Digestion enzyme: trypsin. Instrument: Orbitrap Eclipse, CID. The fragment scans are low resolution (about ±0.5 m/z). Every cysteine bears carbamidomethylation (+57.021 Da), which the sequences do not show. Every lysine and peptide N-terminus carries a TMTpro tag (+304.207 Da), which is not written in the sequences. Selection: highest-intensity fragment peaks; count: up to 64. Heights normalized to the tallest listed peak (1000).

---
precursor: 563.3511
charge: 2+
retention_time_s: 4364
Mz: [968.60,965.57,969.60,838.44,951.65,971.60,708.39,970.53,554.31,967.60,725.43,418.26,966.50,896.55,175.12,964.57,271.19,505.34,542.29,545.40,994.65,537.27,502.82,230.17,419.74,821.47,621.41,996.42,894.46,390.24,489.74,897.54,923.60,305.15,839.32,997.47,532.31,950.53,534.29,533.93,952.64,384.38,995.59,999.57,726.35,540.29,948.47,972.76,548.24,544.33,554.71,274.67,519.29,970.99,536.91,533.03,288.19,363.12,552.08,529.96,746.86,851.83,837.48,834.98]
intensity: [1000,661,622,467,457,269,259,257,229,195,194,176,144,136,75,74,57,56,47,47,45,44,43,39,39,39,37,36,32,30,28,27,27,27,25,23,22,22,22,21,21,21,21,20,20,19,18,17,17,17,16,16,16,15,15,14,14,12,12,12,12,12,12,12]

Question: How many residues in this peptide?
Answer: Number of residues: 7.

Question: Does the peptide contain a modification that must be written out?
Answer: No, none to report.

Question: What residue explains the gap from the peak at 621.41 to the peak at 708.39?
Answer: Gap: 86.98 | Match: serine (S) | Residue mass: 87.03

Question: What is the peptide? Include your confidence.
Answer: LSGYLLR - very strong

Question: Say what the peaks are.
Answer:
* 175.12 = y1
* 271.19 = y2-17
* 288.19 = y2
* 390.24 = a1
* 418.26 = b1
* 505.34 = b2
* 534.29 = a3
* 554.31 = prec-18^2
* 621.41 = y5
* 708.39 = y6
* 725.43 = b4
* 726.35 = b4+i
* 838.44 = b5
* 839.32 = b5+i
* 923.60 = a6
* 951.65 = b6
* 952.64 = b6+i

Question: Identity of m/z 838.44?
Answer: m/z: 838.44 | Ion: b5 | Description: the first 5 residues (LSGYL), charge 1+

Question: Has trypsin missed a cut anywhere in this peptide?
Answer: No.